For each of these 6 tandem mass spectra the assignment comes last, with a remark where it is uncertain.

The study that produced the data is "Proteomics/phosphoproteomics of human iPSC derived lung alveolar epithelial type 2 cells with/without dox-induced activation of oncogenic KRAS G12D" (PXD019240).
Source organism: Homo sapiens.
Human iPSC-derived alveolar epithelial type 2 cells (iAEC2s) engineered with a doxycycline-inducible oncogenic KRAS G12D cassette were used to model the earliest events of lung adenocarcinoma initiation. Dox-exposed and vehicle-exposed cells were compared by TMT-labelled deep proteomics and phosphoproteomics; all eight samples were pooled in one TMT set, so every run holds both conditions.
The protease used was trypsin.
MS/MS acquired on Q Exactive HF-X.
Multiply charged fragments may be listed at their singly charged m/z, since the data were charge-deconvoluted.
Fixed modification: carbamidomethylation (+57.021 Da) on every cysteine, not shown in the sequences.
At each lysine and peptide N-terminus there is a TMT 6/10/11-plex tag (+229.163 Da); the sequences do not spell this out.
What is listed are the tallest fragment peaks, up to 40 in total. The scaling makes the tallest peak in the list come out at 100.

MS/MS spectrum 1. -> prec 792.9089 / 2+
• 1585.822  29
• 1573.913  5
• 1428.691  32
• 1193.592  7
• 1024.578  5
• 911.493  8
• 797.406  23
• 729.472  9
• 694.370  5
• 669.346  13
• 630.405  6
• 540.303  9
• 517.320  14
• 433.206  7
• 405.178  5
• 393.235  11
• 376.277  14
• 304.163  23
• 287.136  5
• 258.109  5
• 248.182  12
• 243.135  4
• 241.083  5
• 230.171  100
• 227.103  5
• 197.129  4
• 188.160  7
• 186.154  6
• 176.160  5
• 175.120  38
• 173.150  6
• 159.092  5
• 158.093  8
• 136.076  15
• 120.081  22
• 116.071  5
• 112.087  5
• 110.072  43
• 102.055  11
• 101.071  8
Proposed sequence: YFEQLLEEER
ID confidence: 99%
Alternative assignments: none
Intensity explained: 55%; Protein's organism: Homo sapiens
Explained peaks: 101.071 (imm(Q)), 102.055 (imm(E)), 112.087 (imm(R-NH3)), 120.081 (imm(F)), 136.076 (imm(Y)), 158.093 (y(1)-NH3), 175.120 (y(1)), 230.171 (tag ion), 287.136 (y(2)-NH3), 304.163 (y(2)), 393.235 (b(1)), 405.178 (FEQ internal), 433.206 (y(3)), 540.303 (b(2)), 669.346 (b(3)), 797.406 (b(4))

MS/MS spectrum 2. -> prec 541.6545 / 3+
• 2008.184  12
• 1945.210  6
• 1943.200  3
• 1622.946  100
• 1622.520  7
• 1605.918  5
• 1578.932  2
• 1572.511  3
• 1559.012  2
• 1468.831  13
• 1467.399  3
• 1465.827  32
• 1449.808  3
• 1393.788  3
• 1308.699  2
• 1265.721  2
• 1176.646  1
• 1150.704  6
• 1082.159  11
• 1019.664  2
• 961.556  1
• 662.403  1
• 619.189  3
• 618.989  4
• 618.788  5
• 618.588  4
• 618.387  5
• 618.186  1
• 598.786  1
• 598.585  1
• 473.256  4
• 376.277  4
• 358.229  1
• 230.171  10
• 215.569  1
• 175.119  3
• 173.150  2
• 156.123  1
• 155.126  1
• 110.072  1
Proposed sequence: QDKMTNAK
ID confidence: 90%
Alternative assignments: none
Intensity explained: 48%; Protein's organism: Homo sapiens
Explained peaks: 230.171 (tag ion), 358.229 (b(1)), 376.277 (y(1)), 473.256 (b(2)), 662.403 (y(4)), 961.556 (b(4)), 1150.704 (y(6)), 1176.646 (b(6)), 1265.721 (y(7)), 1622.946 (prec)

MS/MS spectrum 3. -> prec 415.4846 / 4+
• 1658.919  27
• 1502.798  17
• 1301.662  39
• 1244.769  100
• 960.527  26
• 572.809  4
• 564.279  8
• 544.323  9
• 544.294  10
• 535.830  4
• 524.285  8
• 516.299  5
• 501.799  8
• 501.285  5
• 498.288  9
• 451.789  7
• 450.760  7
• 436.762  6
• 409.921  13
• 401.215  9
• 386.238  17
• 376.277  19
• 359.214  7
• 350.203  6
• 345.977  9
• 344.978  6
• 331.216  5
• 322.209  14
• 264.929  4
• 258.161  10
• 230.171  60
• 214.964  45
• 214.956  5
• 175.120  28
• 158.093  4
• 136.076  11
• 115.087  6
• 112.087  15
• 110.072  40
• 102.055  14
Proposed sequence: ERPSPCNGRK
ID confidence: 99%
Alternative assignments: none
Intensity explained: 34%; Protein's organism: Homo sapiens
Explained peaks: 102.055 (imm(E)), 112.087 (imm(R-NH3)), 230.171 (tag ion), 258.161 (b(2)(2+)), 331.216 (a(1)), 350.203 (b(4)(2+)), 359.214 (b(1)), 376.277 (y(1)), 498.288 (b(2)-NH3), 524.285 (y(7)(2+)), 564.279 (b(8)(2+)), 572.809 (y(8)(2+)), 960.527 (y(6)), 1658.919 (prec)

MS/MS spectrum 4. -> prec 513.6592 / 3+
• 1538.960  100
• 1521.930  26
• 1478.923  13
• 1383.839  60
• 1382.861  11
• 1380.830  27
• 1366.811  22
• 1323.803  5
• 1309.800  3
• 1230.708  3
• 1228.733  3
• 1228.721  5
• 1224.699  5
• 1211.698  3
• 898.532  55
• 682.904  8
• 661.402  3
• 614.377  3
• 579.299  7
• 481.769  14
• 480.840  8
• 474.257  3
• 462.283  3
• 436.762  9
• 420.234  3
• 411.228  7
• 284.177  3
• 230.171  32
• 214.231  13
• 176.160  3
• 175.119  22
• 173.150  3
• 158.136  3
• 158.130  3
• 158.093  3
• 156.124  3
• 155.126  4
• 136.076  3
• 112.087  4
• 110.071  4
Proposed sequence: AYDKAKR
ID confidence: 85%
Alternative assignments: none
Intensity explained: 35%; Protein's organism: Homo sapiens
Explained peaks: 112.087 (imm(R-NH3)), 136.076 (imm(Y)), 158.093 (y(1)-NH3), 175.119 (y(1)), 230.171 (tag ion), 480.840 (y(4)(2+)), 579.299 (b(3)), 1538.960 (prec)

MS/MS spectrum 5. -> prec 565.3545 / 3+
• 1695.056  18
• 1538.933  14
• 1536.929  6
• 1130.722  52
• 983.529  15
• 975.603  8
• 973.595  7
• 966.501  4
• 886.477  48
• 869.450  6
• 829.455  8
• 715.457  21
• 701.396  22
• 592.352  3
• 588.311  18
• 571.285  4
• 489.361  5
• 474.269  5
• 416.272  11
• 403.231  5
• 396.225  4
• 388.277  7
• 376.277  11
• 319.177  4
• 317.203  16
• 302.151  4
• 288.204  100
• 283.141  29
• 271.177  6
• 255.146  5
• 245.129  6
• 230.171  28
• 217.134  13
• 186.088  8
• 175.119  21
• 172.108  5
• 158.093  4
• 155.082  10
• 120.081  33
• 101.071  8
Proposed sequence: MLKTAVSEK
ID confidence: 65%
Alternative assignments: none
Explained peaks: 230.171 (tag ion), 376.277 (y(1)), 592.352 (y(3))

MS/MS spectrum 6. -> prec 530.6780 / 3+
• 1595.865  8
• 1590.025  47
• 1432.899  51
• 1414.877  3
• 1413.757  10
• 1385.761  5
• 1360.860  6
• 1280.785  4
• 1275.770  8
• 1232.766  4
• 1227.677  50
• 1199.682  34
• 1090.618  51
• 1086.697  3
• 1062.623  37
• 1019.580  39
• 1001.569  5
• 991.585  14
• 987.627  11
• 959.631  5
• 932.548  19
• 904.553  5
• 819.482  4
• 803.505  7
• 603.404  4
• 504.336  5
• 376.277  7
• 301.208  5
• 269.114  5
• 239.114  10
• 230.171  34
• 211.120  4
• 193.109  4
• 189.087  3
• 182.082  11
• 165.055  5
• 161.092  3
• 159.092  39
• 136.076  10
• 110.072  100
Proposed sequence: ALKSEVQK
ID confidence: 90%
Alternative assignments: none
Intensity explained: 18%; Protein's organism: Homo sapiens
Explained peaks: 230.171 (tag ion), 301.208 (b(1)), 376.277 (y(1)), 504.336 (y(2)), 603.404 (y(3)), 819.482 (y(5)), 959.631 (a(5)), 987.627 (b(5)), 1086.697 (b(6)), 1590.025 (prec)